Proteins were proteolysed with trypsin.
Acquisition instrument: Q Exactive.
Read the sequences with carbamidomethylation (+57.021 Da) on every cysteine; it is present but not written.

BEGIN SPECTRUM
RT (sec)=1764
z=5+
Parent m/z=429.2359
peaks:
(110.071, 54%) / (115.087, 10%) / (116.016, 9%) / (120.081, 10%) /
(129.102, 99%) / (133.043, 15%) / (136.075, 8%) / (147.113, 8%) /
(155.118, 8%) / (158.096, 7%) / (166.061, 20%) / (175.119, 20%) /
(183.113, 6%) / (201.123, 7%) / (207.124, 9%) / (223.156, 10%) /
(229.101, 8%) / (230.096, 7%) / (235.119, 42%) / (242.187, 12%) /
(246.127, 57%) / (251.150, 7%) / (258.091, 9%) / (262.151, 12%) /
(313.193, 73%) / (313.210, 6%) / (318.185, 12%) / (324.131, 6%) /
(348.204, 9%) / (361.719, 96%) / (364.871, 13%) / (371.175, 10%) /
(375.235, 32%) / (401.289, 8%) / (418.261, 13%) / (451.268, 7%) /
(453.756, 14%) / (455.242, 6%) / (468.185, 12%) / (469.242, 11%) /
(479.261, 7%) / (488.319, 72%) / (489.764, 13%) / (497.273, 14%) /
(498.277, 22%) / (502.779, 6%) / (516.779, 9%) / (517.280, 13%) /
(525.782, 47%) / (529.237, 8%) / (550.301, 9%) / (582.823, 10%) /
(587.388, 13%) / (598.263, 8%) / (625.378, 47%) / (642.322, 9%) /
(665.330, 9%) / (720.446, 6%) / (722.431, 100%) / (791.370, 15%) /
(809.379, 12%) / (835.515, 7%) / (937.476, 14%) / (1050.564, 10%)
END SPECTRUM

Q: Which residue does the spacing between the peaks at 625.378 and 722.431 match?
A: The residue mass of proline (P) is 97.053, which matches the gap of 97.053.

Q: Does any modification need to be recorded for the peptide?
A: No.

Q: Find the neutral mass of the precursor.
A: That works out to 2141.143 Da: (m/z − 1.00728) × 5.

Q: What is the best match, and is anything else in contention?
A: LKEVLHADSGPCLPHLLSR (0.98)

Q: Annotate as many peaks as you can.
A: 175.119 y1, 262.151 y2, 375.235 y3, 488.319 y4, 625.378 y5, 313.193 y5^2, 722.431 y6, 361.719 y6^2, 835.515 y7, 418.261 y7^2, 498.277 y8^2, 364.871 y9^3, 242.187 b2, 720.446 b6, 453.756 b8^2, 497.273 b9^2, 1050.564 b10, 525.782 b10^2, 489.764 y8-17^2, 516.779 b10-18^2, 183.113 internal-LS-18, 201.123 internal-LS, 207.124 internal-PH-28, 223.156 internal-LH-28, 230.096 internal-PC-28, 235.119 internal-PH, 251.150 internal-LH, 258.091 internal-PC, 324.131 internal-HAD, 348.204 internal-LPH, 371.175 internal-PCL, 451.268 internal-HLLS, 479.261 internal-EVLH, 110.071 Imm-H, 133.043 Imm-C(cam)

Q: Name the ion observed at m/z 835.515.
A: m/z 835.515 = y7; the last 7 residues (LPHLLSR), charge 1+.

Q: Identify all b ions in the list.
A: b2, b6, b8, b9 and b10.

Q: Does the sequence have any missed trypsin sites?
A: 1, located after K2.

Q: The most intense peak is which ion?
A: The peak at m/z 722.431 comes from y6, that is, the last 6 residues (PHLLSR), charge 1+.